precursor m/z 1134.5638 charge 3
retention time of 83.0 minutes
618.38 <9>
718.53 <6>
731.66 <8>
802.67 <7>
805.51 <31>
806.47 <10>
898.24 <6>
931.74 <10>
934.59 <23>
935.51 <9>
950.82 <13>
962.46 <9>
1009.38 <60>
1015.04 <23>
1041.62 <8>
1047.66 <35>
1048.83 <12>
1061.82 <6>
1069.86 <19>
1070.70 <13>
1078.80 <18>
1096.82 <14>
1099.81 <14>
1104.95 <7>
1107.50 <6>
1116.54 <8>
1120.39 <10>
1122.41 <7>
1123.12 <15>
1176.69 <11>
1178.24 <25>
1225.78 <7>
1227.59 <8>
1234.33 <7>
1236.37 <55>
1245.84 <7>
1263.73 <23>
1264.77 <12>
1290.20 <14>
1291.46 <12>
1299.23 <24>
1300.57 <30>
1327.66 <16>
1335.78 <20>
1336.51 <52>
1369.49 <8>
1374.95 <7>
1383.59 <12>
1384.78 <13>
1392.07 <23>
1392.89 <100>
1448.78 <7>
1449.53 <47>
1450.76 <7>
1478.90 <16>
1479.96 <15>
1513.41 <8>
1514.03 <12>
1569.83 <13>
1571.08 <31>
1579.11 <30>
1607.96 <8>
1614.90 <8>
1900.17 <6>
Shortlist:
1) AENSVGEVSSSTFLTVQEQKLPPS(+79.97)FSRQLR, probability 0.20
2) AENSVGEVSSSTFLTVQEQKLPPSFS(+79.97)RQLR, probability 0.10
3) another sequence or form, probability 0.70
These differ only in where the modification sits.
Matched peaks (top candidate): {"y15-H3PO4^2+": 898.24, "b11": 1047.66, "b11 isotope": 1048.83, "y18-H3PO4^2+": 1078.80, "y19^2+": 1178.24, "y10-NH3": 1263.73, "y10-NH3 isotope": 1264.77}

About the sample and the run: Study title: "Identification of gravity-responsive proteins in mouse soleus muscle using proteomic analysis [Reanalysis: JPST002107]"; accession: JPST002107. Sample: Mus musculus. Digestion of the proteins employed trypsin. The measurements used LTQ Orbitrap Elite as the mass spectrometer and CID for fragmentation. Fragment m/z values are accurate only to about 0.5.